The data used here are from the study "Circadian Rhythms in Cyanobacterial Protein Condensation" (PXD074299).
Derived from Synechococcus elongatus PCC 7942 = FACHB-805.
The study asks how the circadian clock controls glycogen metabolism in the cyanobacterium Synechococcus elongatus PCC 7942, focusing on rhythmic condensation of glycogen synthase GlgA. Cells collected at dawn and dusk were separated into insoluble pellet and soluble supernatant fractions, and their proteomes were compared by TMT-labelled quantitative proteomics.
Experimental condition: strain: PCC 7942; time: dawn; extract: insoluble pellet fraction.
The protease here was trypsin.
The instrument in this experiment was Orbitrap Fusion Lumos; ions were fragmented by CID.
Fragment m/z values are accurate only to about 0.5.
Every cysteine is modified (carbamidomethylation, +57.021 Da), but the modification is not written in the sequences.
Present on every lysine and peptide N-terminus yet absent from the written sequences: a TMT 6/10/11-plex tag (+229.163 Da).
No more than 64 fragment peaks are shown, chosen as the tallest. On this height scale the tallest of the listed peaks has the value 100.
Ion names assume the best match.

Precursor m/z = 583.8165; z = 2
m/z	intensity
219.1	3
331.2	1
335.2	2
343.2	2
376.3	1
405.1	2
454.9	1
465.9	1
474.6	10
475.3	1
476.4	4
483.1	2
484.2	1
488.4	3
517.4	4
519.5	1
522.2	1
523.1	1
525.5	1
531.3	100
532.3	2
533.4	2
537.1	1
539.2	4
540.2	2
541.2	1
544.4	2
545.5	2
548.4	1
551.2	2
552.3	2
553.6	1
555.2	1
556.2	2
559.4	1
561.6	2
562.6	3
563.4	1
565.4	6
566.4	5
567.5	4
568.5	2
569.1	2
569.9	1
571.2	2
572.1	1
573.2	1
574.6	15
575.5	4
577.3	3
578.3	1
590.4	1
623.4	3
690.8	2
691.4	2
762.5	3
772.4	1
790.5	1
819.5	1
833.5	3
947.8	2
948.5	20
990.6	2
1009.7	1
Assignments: y2+ at 219.1; y7+ at 691.4; b2+ at 476.4; b3+ at 577.3; b5+ at 762.5; b7+ at 948.5; precursor-H2O++ at 574.6; b3+ 13C at 578.3
Likeliest peptide: FVTGQGEIS (0.99)
Modifications: only the fixed ones
Chemical formula: C49[13C]4H84N11[15N]O17
Calculated monoisotopic mass: 1165.6182 Da
Precursor error: +0.2 ppm
Bond coverage: 4 of 8
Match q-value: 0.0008
Protein match: Photosystem II extrinsic protein O (psbO, P11472)
Position in protein: 219-227
Precursor neutral mass: 1165.618 Da
Specificity: one end was not made by the enzyme
Order not fixed by the main ion series: F1-V2, G4-Q5, G6-E7, I8-S9